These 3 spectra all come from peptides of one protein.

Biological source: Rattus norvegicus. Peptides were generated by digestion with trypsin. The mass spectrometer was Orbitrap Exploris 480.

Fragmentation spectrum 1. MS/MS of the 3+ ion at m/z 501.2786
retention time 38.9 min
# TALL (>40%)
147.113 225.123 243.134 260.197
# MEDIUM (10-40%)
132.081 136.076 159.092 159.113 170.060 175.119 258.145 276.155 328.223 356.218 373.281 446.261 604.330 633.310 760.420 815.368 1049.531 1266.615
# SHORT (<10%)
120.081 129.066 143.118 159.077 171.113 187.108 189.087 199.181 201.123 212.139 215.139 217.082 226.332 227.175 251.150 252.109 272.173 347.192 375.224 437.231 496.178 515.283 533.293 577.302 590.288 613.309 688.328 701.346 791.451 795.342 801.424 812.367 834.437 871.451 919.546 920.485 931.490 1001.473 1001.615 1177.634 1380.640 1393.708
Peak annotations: y1 (147.113); b2-H2O (212.139); b5++ (258.145); y2 (276.155); y3 (347.192); y4 (446.261); b5 (515.283); y5 (533.293); y6 (604.330); y8 (760.420); y9-NH3 (871.451)
Rank 1: TKEGVVQGVASVAEK 0.99
Further peaks fit a co-eluting peptide: WLHNEDQMAVEK (3+, m/z 500.57): y3 (375.224); b3 (437.231); y5 (577.302); b6 (795.342)

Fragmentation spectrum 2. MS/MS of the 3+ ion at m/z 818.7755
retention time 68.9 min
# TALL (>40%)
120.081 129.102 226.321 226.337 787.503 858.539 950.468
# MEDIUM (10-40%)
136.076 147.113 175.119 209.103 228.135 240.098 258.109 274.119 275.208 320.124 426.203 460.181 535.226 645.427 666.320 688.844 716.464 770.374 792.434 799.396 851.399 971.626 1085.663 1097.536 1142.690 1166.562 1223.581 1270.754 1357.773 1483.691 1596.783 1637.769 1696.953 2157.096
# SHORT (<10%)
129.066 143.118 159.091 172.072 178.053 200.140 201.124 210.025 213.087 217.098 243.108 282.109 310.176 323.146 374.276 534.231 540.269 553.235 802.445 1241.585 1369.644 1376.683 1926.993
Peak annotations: immonium F (120.081); internal-GA (129.066); y1-H2O (129.102); y1 (147.113); internal-GN (172.072); internal-NI-CO (200.140); internal-NI (228.135); b2-H2O (240.098); internal-AGN (243.108); b2 (258.109); y2 (275.208); y3 (374.276); b9++ (426.203); b5-H2O (535.226); b11-H2O++ (540.269); b5 (553.235); y6 (645.427); b6 (666.320); y7 (716.464); y8 (787.503); b9 (851.399); y9 (858.539); b10 (950.468); y10 (971.626); y11 (1085.663); b11 (1097.536); y12 (1142.690); b12-H2O (1166.562); b13-H2O (1223.581); b13 (1241.585); y14 (1270.754); y15 (1357.773); b15 (1369.644); b16 (1483.691); b17 (1596.783)
Rank 1: EQASHLGGAVFSGAGNIAAATGLVKK 0.99

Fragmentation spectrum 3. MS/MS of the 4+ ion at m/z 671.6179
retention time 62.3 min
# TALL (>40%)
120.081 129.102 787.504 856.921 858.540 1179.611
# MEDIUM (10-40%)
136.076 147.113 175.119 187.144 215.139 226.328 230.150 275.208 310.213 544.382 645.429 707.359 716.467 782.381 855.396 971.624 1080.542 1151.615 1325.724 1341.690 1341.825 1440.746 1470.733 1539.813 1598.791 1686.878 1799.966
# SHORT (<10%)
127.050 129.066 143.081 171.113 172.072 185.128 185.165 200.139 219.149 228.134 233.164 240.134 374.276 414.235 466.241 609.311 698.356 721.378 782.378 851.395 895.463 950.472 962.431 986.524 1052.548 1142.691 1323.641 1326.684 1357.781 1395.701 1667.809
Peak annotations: immonium F (120.081); internal-GA (129.066); y1-H2O (129.102); internal-AA (143.081); y1 (147.113); internal-LG (171.113); internal-GN (172.072); internal-IA (185.128); internal-NI-CO (200.139); internal-NI (228.134); b2 (230.150); y2 (275.208); y3 (374.276); y5 (544.382); b19+++ (609.311); y6 (645.429); b14-H2O++ (698.356); b14++ (707.359); y7 (716.467); b7 (782.378); y8 (787.504); b18++ (856.921); y9 (858.540); b8 (895.463); y10 (971.624); a11 (1052.548); b11 (1080.542); y12 (1142.691); a12 (1151.615); b12 (1179.611); b13 (1326.684); y15 (1357.781); b14-H2O (1395.701); b15 (1470.733); b17 (1598.791)
Rank 1: TKEQASHLGGAVFSGAGNIAAATGLVKK 0.99

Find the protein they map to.
Beta-synuclein (Sncb, Q63754).

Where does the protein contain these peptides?
TKEGVVQGVASVAEK (44-58), TKEQASHLGGAVFSGAGNIAAATGLVKK (59-86), EQASHLGGAVFSGAGNIAAATGLVKK (61-86).

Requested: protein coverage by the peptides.
The coverage comes to 43 of 137 residues, or 31%.